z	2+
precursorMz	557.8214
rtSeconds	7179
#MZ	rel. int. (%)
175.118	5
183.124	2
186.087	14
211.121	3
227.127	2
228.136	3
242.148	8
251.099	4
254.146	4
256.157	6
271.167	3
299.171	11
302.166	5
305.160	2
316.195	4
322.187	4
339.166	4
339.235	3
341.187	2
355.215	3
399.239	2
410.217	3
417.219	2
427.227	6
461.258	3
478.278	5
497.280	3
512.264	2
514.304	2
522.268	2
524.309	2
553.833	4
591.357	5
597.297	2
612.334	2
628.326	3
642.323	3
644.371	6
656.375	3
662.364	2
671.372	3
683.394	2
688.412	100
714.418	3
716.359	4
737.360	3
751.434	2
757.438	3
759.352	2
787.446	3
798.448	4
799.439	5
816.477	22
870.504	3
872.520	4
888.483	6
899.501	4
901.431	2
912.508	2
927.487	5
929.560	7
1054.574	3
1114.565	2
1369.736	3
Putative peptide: ANLQPLGVFR [99%]
Modifications: none | Mass error: -1.1 ppm | Precursor neutral mass: 1113.628 Da | Residues whose order the peaks leave open: A1-N2, G7-V8
Fragment ions:
| m/z | ion |
|---|---|
| 175.118 | y1 |
| 186.087 | b2 |
| 228.136 | int(NL) |
| 242.148 | int(LQ) |
| 299.171 | b3 |
| 305.160 | y2-NH3 |
| 322.187 | y2 |
| 427.227 | b4 |
| 461.258 | y4-NH3 |
| 478.278 | y4 |
| 514.304 | int(PLGVF) |
| 591.357 | y5 |
| 688.412 | y6 |
| 799.439 | y7-NH3 |
| 816.477 | y7 |
| 929.560 | y8 |

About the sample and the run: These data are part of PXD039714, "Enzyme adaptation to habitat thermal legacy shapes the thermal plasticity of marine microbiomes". Conditions of this sample: organism: marine sediment microbial community; material: marine sediment proteome. Protease: trypsin. Data acquired on TripleTOF 5600.